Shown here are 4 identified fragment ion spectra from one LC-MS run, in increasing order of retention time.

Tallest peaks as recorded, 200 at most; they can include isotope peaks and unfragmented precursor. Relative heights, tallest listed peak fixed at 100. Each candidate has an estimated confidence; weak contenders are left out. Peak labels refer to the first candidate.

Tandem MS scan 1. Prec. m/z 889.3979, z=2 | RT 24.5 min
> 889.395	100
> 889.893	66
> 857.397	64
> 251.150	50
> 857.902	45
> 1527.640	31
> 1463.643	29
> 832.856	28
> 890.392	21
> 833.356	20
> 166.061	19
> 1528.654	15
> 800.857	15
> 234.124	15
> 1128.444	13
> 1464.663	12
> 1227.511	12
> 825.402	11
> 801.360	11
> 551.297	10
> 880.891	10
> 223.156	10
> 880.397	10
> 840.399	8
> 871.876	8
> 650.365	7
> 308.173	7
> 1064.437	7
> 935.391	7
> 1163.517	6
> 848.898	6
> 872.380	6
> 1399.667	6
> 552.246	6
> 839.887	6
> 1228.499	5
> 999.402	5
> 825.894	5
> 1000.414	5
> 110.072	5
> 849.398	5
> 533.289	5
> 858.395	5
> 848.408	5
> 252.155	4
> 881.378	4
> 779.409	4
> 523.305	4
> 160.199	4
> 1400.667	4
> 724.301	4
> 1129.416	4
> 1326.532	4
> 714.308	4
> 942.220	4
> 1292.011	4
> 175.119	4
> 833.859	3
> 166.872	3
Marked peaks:
175.119 → y1 +R
552.246 → y4 +EM[+15.9949]T
724.301 → y6 +GD
999.402 → y8 +M[+15.9949]Q
1128.444 → y9 +E
1227.511 → y10 +V
1527.640 → y14
832.856 → y15(2+) +H
251.150 → b2 +IH
308.173 → b3 +G
551.297 → b6 +GSV
650.365 → b7 +V
779.409 → b8 +E
935.391 → y8-CH4SO
1064.437 → y9-CH4SO
1463.643 → y14-CH4SO
800.857 → y15-CH4SO(2+)
533.289 → b6-H2O
223.156 → a2
523.305 → a6
857.397 → p-CH4SO(2+)
880.397 → p-H2O(2+)
889.395 → p(2+)
110.072 → immonium H
252.155 → b2+i
801.360 → y15-CH4SO(2+)+i
833.356 → y15(2+)+i
833.859 → y15(2+)+2i
857.902 → p-CH4SO(2+)+i
889.893 → p(2+)+i
890.392 → p(2+)+2i
1528.654 → y14+i
Shortlist:
1) IHGGSVVEM[+15.9949]QGDEM[+15.9949]TR (almost certain)
Modified residues: oxidation on M9 and oxidation on M14
Monoisotopic mass: 1776.7771 Da
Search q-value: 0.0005
Order not shown by the fragments: G4-V6, M9-Q10, G11-D12, E13-T15

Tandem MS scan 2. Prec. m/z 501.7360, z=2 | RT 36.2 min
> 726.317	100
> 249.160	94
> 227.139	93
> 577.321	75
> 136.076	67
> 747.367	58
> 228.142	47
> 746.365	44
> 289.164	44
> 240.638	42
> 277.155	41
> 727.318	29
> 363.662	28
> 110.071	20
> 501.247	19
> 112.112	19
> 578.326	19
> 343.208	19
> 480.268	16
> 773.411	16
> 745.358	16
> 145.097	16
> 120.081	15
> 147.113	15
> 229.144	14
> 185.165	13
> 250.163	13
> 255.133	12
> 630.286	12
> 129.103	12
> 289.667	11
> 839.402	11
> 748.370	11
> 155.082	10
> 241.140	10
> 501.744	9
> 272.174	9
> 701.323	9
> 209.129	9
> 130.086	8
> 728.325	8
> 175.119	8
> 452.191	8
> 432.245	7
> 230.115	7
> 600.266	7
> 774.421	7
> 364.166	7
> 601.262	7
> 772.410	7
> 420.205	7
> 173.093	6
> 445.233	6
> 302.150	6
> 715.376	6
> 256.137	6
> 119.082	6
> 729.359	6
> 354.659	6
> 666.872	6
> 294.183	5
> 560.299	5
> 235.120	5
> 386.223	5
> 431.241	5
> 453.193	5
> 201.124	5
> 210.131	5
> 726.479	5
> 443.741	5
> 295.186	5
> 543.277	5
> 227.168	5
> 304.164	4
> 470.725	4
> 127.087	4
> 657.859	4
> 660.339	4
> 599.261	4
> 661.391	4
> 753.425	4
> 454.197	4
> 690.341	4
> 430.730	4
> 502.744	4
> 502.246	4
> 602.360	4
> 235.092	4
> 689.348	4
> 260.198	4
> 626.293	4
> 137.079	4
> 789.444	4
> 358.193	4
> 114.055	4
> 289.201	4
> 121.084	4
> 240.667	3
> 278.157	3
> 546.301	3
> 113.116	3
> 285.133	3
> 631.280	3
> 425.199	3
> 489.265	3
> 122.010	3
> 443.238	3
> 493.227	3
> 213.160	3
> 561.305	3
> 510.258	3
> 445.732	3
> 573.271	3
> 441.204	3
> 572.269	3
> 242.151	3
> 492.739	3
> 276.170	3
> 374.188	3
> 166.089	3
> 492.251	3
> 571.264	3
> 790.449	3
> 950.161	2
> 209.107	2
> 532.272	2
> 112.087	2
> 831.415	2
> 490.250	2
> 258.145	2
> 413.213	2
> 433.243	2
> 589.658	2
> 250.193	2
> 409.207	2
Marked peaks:
175.119 → y1 +R
272.174 → y2 +P
343.208 → y3 +A
480.268 → y4 +H
240.638 → y4(2+)
577.321 → y5 +P
289.164 → y5(2+)
726.317 → y6 +C[+45.9877]
363.662 → y6(2+)
839.402 → y7 +I
420.205 → y7(2+)
277.155 → b2 +YI
560.299 → y5-NH3
249.160 → a2
493.227 → p-NH3(2+)
235.120 → internal PH
110.071 → immonium H
112.087 → immonium R-NH3
136.076 → immonium Y
137.079 → immonium Y+i
241.140 → y4(2+)+i
250.163 → a2+i
278.157 → b2+i
289.667 → y5(2+)+i
364.166 → y6(2+)+i
561.305 → y5-NH3+i
578.326 → y5+i
727.318 → y6+i
728.325 → y6+2i
Shortlist:
1) YIC[+45.9877]PHAPR (almost certain)
Modified residues: methylthio (MMTS) blocking on C3
Monoisotopic mass: 1001.4575 Da
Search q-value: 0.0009
Order not shown by the fragments: none

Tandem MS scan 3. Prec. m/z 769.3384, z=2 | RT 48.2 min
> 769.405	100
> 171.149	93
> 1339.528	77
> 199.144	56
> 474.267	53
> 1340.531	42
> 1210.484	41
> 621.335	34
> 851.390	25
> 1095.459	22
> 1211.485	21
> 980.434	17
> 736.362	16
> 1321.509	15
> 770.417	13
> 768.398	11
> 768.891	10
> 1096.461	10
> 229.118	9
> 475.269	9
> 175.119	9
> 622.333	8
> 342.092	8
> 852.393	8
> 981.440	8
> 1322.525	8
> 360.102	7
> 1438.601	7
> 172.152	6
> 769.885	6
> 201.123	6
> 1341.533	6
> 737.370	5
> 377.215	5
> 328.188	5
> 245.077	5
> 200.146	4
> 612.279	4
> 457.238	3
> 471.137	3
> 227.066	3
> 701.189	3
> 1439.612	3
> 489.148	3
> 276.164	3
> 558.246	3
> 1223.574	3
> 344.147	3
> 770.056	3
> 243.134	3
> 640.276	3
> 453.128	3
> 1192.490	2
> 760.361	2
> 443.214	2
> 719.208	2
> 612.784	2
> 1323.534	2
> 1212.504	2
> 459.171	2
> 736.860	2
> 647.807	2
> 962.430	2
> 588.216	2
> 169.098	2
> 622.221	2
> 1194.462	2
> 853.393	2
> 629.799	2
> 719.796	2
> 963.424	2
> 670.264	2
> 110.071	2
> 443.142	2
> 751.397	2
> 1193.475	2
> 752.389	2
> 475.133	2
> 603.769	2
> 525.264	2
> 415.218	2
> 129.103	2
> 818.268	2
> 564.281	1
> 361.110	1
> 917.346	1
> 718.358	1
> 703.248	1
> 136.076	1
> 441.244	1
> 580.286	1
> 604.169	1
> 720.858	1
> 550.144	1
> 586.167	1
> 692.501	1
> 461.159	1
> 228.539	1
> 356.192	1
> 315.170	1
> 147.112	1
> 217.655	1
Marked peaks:
175.119 → y1 +R
276.164 → y2 +T
377.215 → y3 +T
474.267 → y4 +P
621.335 → y5 +F
736.362 → y6 +D
851.390 → y7 +D
980.434 → y8 +E
1095.459 → y9 +D
1210.484 → y10 +D
1339.528 → y11 +E
670.264 → y11(2+)
1438.601 → y12 +V
719.796 → y12(2+)
199.144 → b2 +VV
328.188 → b3 +E
443.214 → b4 +D
558.246 → b5 +D
917.346 → b8 +EDD
457.238 → y4-NH3
718.358 → y6-H2O
962.430 → y8-H2O
1192.490 → y10-H2O
1321.509 → y11-H2O
171.149 → a2
415.218 → a4
201.123 → internal VE-CO
227.066 → internal ED-H2O
229.118 → internal VE
245.077 → internal ED
342.092 → internal EDD-H2O
344.147 → internal VED
360.102 → internal EDD
459.171 → internal VEDD
475.133 → internal DDED
489.148 → internal EDDE
172.152 → a2+i
200.146 → b2+i
475.269 → y4+i
737.370 → y6+i
852.393 → y7+i
853.393 → y7+2i
981.440 → y8+i
1096.461 → y9+i
1211.485 → y10+i
1340.531 → y11+i
1341.533 → y11+2i
1439.612 → y12+i
Shortlist:
1) VVEDDEDDFPTTR (almost certain)
Modified residues: none
Monoisotopic mass: 1536.6580 Da
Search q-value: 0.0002
Order not shown by the fragments: none

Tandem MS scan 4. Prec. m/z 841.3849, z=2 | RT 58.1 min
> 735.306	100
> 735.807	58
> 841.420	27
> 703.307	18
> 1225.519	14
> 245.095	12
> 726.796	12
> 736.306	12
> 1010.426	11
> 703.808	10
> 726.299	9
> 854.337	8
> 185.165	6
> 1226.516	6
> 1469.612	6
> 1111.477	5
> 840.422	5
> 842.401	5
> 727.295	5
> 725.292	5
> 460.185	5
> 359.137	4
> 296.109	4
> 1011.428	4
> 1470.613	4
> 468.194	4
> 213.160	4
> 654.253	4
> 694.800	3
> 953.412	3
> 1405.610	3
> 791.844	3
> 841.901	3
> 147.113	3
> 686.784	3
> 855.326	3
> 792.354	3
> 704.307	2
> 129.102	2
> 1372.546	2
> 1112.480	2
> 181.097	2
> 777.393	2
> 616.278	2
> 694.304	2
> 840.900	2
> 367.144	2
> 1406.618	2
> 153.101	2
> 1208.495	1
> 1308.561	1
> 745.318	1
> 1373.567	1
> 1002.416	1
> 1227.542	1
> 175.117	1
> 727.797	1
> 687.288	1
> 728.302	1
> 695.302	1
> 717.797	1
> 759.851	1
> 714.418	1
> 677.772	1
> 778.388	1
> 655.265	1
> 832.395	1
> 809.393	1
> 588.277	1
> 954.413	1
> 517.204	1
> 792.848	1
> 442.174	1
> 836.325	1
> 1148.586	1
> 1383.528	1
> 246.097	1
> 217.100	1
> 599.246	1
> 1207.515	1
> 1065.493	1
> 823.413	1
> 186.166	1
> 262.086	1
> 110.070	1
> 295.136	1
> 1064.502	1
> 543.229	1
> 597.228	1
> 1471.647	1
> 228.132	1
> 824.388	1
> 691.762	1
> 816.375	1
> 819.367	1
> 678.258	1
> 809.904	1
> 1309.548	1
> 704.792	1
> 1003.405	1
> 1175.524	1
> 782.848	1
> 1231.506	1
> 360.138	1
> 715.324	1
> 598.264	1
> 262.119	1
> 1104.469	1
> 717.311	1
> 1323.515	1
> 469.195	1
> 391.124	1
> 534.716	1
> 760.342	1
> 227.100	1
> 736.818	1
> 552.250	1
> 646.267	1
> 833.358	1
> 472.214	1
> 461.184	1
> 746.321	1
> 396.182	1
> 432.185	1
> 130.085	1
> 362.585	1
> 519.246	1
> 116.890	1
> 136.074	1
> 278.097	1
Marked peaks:
147.113 → y1 +K
296.109 → y2 +C[+45.9877]
367.144 → y3 +A
468.194 → y4 +T
597.228 → y5 +E
654.253 → y6 +G
725.292 → y7 +A
854.337 → y8 +E
953.412 → y9 +V
1010.426 → y10 +G
1111.477 → y11 +T
1225.519 → y12 +N
1372.546 → y13 +M[+15.9949]
686.784 → y13(2+)
1469.612 → y14 +P
735.306 → y14(2+)
791.844 → y15(2+) +L
213.160 → b2 +VL
129.102 → y1-H2O
130.085 → y1-NH3
278.097 → y2-H2O
836.325 → y8-H2O
1207.515 → y12-H2O
1208.495 → y12-NH3
1308.561 → y13-CH4SO
677.772 → y13-H2O(2+)
678.258 → y13-NH3(2+)
1405.610 → y14-CH4SO
703.307 → y14-CH4SO(2+)
726.299 → y14-H2O(2+)
726.796 → y14-NH3(2+)
759.851 → y15-CH4SO(2+)
782.848 → y15-H2O(2+)
1471.647 → b15-CH4SO
185.165 → a2
217.100 → internal PM[+15.9949]-CO
245.095 → internal PM[+15.9949]
262.086 → internal M[+15.9949]N
359.137 → internal PM[+15.9949]N
460.185 → internal PM[+15.9949]NT
517.204 → internal PM[+15.9949]NTG
616.278 → internal PM[+15.9949]NTGV
186.166 → a2+i
246.097 → internal PM[+15.9949]+i
360.138 → internal PM[+15.9949]N+i
469.195 → y4+i
687.288 → y13(2+)+i
703.808 → y14-CH4SO(2+)+i
704.307 → y14-CH4SO(2+)+2i
727.295 → y14-NH3(2+)+i
727.797 → y14-NH3(2+)+2i
728.302 → y14-NH3(2+)+3i
735.807 → y14(2+)+i
736.306 → y14(2+)+2i
954.413 → y9+i
1011.428 → y10+i
1112.480 → y11+i
1226.516 → y12+i
1406.618 → y14-CH4SO+i
1470.613 → y14+i
Shortlist:
1) VLPM[+15.9949]NTGVEAGETAC[+45.9877]K (almost certain)
Modified residues: oxidation on M4 and methylthio (MMTS) blocking on C15
Monoisotopic mass: 1680.7521 Da
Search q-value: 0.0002
Order not shown by the fragments: none

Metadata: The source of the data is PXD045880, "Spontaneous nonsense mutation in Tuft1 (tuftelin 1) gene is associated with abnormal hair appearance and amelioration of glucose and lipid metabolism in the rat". The sample under study is from Rattus norvegicus. Liver powder solubilised in 1% SDS, reduced with TCEP, alkylated with MMTS, SP4 cleanup, Lys-C/trypsin digestion, C18 desalting; 50 cm C18 nanoLC, 120 min gradient, Orbitrap Exploris 480 DDA with FAIMS (-40/-60 V). Recorded for this sample: strain: BXH6 recombinant inbred; material: liver; genotype: wild type. Protein digestion was performed with trypsin. Instrument: Orbitrap Exploris 480 (fragmentation by HCD).